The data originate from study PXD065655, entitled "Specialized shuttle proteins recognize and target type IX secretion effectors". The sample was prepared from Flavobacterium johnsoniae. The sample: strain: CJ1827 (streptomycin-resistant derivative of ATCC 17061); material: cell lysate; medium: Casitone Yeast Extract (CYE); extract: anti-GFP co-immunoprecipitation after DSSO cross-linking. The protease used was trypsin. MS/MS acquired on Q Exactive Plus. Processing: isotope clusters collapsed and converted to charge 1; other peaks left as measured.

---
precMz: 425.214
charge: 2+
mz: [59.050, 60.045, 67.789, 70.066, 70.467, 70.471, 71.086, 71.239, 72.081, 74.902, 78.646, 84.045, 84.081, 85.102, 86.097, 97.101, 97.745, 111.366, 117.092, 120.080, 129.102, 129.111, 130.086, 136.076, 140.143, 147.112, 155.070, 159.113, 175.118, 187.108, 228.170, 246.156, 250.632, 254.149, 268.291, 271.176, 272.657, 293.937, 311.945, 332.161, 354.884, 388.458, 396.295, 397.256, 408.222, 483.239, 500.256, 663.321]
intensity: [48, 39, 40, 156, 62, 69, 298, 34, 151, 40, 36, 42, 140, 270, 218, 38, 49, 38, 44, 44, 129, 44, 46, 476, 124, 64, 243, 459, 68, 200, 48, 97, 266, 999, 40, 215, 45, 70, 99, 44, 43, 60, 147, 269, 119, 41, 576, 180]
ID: SVYPNNR - more likely than not, 65%
Neutral mass: 848.413 Da
Identified fragments:
500.26,y4
136.08,imm Y
159.11,a2
250.63,y4(2+)
187.11,b2
663.32,y5
70.07,imm P
72.08,imm V
175.12,y1
332.16,y5(2+)
60.05,a1